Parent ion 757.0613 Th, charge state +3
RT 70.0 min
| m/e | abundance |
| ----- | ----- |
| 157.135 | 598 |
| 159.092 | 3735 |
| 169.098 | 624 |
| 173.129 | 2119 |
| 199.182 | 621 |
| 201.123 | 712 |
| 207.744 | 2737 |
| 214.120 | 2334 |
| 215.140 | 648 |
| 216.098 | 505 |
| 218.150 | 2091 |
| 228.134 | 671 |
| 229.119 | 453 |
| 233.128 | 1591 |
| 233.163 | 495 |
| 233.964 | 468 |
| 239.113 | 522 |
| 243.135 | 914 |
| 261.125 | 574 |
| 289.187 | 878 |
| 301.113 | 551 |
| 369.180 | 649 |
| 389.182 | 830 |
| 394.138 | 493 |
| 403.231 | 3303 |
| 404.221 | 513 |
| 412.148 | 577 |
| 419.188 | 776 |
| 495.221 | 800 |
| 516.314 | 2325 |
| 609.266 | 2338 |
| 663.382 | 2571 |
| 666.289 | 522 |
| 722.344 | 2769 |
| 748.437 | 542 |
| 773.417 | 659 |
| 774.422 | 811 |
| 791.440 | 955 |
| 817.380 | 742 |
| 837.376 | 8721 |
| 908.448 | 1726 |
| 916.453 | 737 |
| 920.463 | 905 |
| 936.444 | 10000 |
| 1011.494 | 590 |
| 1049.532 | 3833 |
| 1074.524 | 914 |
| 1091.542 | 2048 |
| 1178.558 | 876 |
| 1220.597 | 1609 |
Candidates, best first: none found
Measured neutral mass: 2268.162 Da

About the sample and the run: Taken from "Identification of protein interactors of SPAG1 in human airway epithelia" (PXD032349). Sample: Homo sapiens. The proteins underwent trypsin digestion. The peptide ions were fragmented by HCD; the mass spectrometer was Q Exactive HF.